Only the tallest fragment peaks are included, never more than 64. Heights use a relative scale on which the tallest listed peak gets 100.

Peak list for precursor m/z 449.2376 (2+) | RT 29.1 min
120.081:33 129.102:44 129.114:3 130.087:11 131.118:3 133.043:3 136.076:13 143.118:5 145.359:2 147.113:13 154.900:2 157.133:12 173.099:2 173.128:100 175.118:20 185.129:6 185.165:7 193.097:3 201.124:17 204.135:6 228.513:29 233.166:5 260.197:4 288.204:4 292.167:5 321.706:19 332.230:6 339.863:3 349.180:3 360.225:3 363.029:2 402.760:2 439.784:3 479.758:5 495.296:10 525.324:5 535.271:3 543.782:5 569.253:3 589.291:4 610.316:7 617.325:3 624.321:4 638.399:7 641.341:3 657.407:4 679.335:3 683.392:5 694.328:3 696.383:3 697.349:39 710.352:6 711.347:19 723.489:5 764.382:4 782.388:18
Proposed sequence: SLSDYKGK (confidence 99%)
Modified residues: none
Chemical formula: C39H64N10O14
Precursor error: +0.3 ppm
Backbone bonds with an ion: 6 of 7
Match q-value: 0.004
Species: Homo sapiens
Neutral mass: 896.461 Da
Specificity: one end was not made by the enzyme
Residues whose order the peaks leave open: S1-L2
What each peak is: 129.102 (y1-H2O), 130.087 (y1-NH3), 136.076 (Imm-Y), 147.113 (y1), 173.128 (a2), 201.124 (b2), 204.135 (y2), 292.167 (internal-YK), 332.230 (y3), 349.180 (y6++), 495.296 (y4), 610.316 (y5), 679.335 (y6-H2O), 697.349 (y6)

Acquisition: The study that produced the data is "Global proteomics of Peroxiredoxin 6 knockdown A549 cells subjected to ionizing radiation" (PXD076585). Organism of origin: Homo sapiens. Cells lysed in TEAB/SDC, reduced with TCEP, alkylated with iodoacetamide, trypsin-digested, SDC removed with TFA, desalted; 500 ng on a PepMap C18 nanoLC, 100 min gradient, Orbitrap Exploris 480, DDA Top40 with HCD. The sample: strain: A549; material: cells. Enzyme used for proteolysis: trypsin. Instrument = Orbitrap Exploris 480; fragmentation = HCD.